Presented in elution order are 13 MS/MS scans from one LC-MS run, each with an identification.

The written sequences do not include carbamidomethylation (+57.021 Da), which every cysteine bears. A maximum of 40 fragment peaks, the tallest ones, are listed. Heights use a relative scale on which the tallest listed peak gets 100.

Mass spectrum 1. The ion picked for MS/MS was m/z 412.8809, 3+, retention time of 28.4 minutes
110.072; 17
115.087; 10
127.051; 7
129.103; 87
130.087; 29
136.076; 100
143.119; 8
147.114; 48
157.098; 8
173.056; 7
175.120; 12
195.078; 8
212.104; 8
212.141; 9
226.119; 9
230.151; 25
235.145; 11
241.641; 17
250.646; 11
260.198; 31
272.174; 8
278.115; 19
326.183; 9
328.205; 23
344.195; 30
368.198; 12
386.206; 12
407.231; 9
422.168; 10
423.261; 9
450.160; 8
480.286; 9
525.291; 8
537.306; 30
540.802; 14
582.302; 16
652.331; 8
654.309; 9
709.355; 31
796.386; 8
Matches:
#1 TKNPSGDGGYLK (99%)
Fragment ions:
ion	m/z
y1-H2O	129.103
y1-NH3	130.087
Imm-Y	136.076
y1	147.114
int. GD	173.056
int. NP	212.104
b2-H2O	212.141
b2	230.151
y2	260.198
int. GGY	278.115
b3-H2O	326.183
b3	344.195
y3	423.261
y4	480.286
y5	537.306
y6	652.331
y7	709.355
y8	796.386

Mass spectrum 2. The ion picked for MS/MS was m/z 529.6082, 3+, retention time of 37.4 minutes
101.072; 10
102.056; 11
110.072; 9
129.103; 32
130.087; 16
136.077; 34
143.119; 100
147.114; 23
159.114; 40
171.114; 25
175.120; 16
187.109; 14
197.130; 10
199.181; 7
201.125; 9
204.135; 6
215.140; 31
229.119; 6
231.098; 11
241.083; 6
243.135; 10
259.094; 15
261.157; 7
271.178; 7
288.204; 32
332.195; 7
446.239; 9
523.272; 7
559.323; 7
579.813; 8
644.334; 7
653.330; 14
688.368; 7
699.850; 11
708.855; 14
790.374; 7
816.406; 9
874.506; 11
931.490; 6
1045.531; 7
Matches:
#1 AVEELNDKEINGQK (99%)
Fragment ions:
ion	m/z
Imm-Q	101.072
Imm-E	102.056
y1-H2O	129.103
y1-NH3	130.087
a2	143.119
y1	147.114
b2	171.114
int. VE-CO	201.125
int. EL-CO	215.140
int. VE	229.119
int. EE-CO	231.098
int. EE-H2O	241.083
int. EL	243.135
int. EE	259.094
y3	332.195
y4	446.239
y9++	523.272
y5	559.323
y10++	579.813
y11++	644.334
y6	688.368
y12-H2O++	699.850
y12++	708.855
y8	931.490
y9	1045.531

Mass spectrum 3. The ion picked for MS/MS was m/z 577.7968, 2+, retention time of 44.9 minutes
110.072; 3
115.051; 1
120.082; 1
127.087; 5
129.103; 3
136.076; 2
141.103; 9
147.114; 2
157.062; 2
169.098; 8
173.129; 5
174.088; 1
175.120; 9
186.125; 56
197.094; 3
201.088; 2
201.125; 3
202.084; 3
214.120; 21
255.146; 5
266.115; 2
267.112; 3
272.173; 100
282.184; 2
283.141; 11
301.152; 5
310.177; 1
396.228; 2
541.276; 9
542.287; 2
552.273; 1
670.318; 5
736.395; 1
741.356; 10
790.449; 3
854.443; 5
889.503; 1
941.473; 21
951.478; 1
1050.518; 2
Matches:
#1 NVSLAEGPDPR (99%)
Fragment ions:
ion	m/z
int. SL-CO	173.129
y1	175.120
a2	186.125
b2-NH3	197.094
int. AE	201.088
int. SL	201.125
b2	214.120
y2-NH3	255.146
y2	272.173
b3-H2O	283.141
b3	301.152
b4-H2O	396.228
y5	541.276
y6	670.318
y7	741.356
y8	854.443
y9	941.473

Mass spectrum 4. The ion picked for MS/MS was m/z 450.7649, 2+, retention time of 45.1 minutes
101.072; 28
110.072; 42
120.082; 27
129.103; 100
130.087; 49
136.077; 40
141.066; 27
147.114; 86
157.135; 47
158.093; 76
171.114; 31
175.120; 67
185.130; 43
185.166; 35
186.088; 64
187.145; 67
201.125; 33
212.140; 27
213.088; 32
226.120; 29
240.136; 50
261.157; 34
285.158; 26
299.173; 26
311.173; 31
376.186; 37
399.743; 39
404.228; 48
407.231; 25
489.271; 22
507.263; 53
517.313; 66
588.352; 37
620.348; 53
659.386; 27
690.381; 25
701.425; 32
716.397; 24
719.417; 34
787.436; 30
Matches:
#1 IANLINDK (99%)
Fragment ions:
ion	m/z
y1-H2O	129.103
y1-NH3	130.087
y1	147.114
a2	157.135
b2	185.130
b3	299.173
y3	376.186
y4	489.271
y6	716.397
y7	787.436

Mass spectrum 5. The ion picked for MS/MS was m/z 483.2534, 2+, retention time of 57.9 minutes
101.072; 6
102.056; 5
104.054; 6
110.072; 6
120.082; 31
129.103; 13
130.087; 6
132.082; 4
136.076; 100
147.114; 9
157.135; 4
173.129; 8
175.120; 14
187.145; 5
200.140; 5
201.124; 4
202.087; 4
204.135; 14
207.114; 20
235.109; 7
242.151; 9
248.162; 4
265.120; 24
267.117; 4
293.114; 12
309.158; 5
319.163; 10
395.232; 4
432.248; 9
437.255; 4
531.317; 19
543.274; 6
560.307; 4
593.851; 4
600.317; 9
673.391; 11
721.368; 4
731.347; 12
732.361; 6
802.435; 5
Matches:
#1 YEIQLDGK (99%)
Fragment ions:
ion	m/z
Imm-Q	101.072
Imm-E	102.056
y1-H2O	129.103
y1-NH3	130.087
Imm-Y	136.076
y1	147.114
y2	204.135
int. IQ	242.151
a2	265.120
b2	293.114
y3	319.163
y4	432.248
y5	560.307
y6	673.391
y7	802.435

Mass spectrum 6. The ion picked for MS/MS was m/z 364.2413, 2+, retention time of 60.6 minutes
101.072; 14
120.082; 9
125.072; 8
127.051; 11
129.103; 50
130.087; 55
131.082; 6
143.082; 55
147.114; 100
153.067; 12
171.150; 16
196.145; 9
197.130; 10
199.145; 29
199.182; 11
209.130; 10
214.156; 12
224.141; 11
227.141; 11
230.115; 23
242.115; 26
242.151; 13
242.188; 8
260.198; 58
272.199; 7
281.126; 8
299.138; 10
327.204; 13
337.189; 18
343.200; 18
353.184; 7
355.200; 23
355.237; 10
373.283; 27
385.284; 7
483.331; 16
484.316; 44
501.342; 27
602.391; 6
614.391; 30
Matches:
#1 LTVIGPK (85%)
Fragment ions:
ion	m/z
y1-H2O	129.103
y1-NH3	130.087
y1	147.114
b2-H2O	197.130
y2-NH3	227.141
precursor-H2O++	355.237
b5	484.316
y6	614.391

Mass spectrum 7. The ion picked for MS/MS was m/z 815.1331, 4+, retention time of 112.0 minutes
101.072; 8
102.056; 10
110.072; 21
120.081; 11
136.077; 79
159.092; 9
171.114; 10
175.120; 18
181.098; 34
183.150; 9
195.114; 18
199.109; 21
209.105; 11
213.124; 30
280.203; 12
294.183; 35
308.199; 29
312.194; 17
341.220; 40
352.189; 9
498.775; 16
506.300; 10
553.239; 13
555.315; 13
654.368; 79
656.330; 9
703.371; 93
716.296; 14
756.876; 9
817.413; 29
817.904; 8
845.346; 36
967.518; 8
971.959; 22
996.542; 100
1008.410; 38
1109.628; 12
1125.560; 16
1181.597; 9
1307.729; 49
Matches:
#1 AHTENYEYPPIPSQQELDDNNVPFFHR (90%)
Fragment ions:
ion	m/z
Imm-Q	101.072
Imm-E	102.056
Imm-H	110.072
Imm-F	120.081
Imm-Y	136.077
y1	175.120
b2	209.105
int. PPI	308.199
y5++	352.189
b5	553.239
y5	703.371
b6	716.296
b7	845.346
y16++	971.959
b8	1008.410
y19++	1125.560

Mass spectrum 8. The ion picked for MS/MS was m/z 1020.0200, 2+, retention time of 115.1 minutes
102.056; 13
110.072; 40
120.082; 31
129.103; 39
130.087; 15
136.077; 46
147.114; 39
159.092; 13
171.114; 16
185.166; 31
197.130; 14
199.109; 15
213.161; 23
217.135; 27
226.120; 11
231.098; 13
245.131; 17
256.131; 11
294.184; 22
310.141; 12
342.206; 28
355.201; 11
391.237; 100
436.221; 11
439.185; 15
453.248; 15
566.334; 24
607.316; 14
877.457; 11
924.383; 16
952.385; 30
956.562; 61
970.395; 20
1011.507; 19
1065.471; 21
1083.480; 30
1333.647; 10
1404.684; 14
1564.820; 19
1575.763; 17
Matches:
#1 EPTEFGDGHIPGALNIPFK (90%)
Fragment ions:
ion	m/z
a1	102.056
Imm-H	110.072
Imm-F	120.082
y1-H2O	129.103
y1-NH3	130.087
y1	147.114
a2	199.109
int. PF-CO	217.135
int. PGA	226.120
int. TE	231.098
int. PF	245.131
y2	294.184
b3-H2O	310.141
y3	391.237
b4-H2O	439.185
int. PGALN	453.248
int. PGALNI	566.334
b9-H2O	952.385
y9	956.562
b9	970.395
precursor-NH3++	1011.507
b10-H2O	1065.471
b10	1083.480

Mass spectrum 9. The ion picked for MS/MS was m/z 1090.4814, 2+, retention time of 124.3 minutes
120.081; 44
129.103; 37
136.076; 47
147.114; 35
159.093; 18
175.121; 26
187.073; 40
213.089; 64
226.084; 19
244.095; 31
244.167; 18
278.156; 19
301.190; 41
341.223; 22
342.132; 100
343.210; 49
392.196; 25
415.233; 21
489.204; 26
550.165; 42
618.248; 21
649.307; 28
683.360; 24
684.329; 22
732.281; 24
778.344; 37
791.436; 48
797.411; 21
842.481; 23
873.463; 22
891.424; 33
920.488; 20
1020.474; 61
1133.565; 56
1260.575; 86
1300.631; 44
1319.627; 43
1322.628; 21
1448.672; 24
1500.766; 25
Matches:
#1 ENPDEFEWIEIENEQMK (99%)
Fragment ions:
ion	m/z
Imm-F	120.081
y1-H2O	129.103
y1	147.114
Imm-W	159.093
b2-H2O	226.084
b2	244.095
y2	278.156
int. PDE	342.132
int. PDEF	489.204
int. PDEFE	618.248
y5	649.307
b6	732.281
y6	778.344
y7	891.424
y8	1020.474
y9	1133.565
y10	1319.627
y11	1448.672

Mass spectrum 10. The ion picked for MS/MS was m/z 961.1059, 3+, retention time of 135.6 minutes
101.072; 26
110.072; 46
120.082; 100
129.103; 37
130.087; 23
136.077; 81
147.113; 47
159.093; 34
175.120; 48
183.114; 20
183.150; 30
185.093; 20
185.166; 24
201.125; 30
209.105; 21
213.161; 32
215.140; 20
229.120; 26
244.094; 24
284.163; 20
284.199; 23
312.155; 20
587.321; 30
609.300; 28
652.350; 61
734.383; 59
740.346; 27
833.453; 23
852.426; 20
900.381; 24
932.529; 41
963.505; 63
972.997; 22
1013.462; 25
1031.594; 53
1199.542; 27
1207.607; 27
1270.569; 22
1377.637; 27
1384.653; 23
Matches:
#1 AHVDSVMCLGEAFSPVDNNGEPFNFK (90%)
Fragment ions:
ion	m/z
Imm-H	110.072
Imm-F	120.082
y1-H2O	129.103
y1-NH3	130.087
y1	147.113
b2	209.105
int. SPV	284.163
b6	609.300
y5	652.350
b7	740.346
b8	900.381
b9	1013.462
b11	1199.542
b12	1270.569
y12	1377.637

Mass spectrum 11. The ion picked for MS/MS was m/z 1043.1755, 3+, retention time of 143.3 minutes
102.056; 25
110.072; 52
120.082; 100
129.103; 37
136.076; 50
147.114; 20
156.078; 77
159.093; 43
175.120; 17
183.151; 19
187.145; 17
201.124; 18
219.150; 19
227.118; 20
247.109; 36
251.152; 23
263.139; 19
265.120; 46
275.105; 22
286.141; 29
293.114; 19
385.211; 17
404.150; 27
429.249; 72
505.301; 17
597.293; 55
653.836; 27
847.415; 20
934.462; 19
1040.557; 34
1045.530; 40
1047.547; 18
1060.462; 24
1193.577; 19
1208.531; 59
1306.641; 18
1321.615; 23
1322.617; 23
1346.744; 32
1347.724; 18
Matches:
#1 IHYVHSNVQDILNCLLGCNDADASSALK (90%)
Fragment ions:
ion	m/z
Imm-H	110.072
y1-H2O	129.103
Imm-Y	136.076
y1	147.114
y4-NH3++	201.124
b2	251.152
y5	505.301
b10++	597.293
b11++	653.836
b14++	847.415
b10	1193.577
y12	1208.531
y13	1321.615
y13 isotope	1322.617

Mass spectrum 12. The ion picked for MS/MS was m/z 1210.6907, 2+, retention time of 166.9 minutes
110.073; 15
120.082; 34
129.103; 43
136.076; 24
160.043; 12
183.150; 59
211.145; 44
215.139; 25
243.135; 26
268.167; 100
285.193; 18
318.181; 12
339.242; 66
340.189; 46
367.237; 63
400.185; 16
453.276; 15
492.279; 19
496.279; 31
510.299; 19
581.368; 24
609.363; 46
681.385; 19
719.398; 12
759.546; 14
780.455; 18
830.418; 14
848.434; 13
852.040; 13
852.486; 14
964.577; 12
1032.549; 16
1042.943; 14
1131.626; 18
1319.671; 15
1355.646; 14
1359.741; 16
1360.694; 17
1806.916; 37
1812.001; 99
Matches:
#1 ELPLGVPLEIEVVAIEKDDTKL (90%)
Fragment ions:
ion	m/z
a2	215.139
b2	243.135
int. PLG	268.167
b3	340.189
int. PLGV	367.237
b4	453.276
b5-H2O	492.279
b5	510.299
a6	581.368
b6	609.363
int. PLEIEV	681.385
y6	719.398
y7-H2O	830.418
y7	848.434
y9	1032.549
y10	1131.626
y12	1359.741
y16	1812.001

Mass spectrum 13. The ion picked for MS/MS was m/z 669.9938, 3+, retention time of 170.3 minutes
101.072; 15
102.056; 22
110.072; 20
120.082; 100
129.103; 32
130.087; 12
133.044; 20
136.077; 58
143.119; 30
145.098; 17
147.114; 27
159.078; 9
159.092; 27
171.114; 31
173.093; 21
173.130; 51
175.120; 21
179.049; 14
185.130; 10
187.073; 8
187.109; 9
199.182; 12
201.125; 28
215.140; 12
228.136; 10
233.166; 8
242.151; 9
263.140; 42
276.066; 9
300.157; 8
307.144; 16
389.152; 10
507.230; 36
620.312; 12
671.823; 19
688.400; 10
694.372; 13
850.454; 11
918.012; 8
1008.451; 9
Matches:
#1 SIGELNCILCDLIAECK (90%)
Fragment ions:
ion	m/z
Imm-E	102.056
y1-H2O	129.103
y1-NH3	130.087
Imm-C(cam)	133.044
y1	147.114
a2	173.130
b2	201.125
int. IGE	300.157
y2	307.144
int. LCD	389.152
y4	507.230
y5	620.312
y8	1008.451

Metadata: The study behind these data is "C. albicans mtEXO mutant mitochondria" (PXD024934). Sample source (organism): Candida albicans. Sample details: material: isolated mitochondria; extract: FASP trypsin digest. Protease: trypsin. Setup: LTQ Orbitrap Elite, HCD.